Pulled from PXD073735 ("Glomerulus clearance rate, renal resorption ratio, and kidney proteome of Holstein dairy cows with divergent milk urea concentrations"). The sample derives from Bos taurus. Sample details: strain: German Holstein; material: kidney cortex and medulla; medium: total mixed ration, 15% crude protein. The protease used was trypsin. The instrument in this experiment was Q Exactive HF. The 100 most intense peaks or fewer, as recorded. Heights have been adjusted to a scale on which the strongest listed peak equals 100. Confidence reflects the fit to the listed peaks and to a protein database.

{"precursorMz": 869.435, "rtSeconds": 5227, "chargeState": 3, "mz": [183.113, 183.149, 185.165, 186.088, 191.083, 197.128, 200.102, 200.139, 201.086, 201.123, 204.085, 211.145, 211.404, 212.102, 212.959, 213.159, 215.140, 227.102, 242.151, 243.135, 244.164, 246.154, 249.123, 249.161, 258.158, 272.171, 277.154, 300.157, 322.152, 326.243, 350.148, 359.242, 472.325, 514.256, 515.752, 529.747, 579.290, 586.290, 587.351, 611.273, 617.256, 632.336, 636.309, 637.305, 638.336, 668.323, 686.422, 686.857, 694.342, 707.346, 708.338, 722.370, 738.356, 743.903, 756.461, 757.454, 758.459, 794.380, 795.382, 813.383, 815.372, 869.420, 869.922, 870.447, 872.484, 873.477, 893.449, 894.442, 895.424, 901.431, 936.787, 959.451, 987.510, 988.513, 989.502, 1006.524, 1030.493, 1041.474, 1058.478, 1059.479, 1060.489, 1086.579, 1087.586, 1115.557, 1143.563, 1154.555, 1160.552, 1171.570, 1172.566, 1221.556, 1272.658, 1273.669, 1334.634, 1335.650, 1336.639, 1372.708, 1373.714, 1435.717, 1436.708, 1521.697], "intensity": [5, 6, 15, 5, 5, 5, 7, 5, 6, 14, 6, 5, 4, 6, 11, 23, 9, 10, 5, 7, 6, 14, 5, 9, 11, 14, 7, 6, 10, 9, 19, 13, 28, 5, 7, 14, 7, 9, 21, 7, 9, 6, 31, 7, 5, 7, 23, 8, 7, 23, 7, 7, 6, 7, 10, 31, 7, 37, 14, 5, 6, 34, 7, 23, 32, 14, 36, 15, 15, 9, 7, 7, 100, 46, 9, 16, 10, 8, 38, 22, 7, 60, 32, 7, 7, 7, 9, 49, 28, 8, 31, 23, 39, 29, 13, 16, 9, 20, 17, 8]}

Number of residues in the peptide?
23 residues in total.

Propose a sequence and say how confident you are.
{"GLALDHSSNYIYWVDDAVDLIAR": "99%"}

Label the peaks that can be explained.
242.151 b3, 246.154 y2, 249.161 internal YI-CO, 277.154 internal YI, 300.157 internal ALD, 322.152 internal YW-CO, 350.148 internal YW, 359.242 y3, 472.325 y4, 529.747 b10++, 586.290 b11++, 587.351 y5, 686.422 y6, 694.342 b7, 757.454 y7, 758.459 y7 iso1, 872.484 y8, 895.424 b9, 987.510 y9, 988.513 y9 iso1, 1030.493 a10, 1041.474 b10-NH3, 1058.478 b10, 1059.479 b10 iso1, 1060.489 b10 iso2, 1086.579 y10, 1087.586 y10 iso1, 1154.555 b11-NH3, 1171.570 b11, 1172.566 b11 iso1, 1272.658 y11, 1273.669 y11 iso1, 1334.634 b12, 1435.717 y12, 1436.708 y12 iso1

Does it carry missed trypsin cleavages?
None present.

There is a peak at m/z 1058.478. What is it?
It is b10 at m/z 1058.478: the first 10 residues (GLALDHSSNY), charge 1+.

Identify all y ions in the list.
y2, y3, y4, y5, y6, y7, y8, y9, y10, y11 and y12.

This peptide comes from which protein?
Low-density lipoprotein receptor-related protein 2 (LRP2, F1N6H1), residues 2234 to 2256.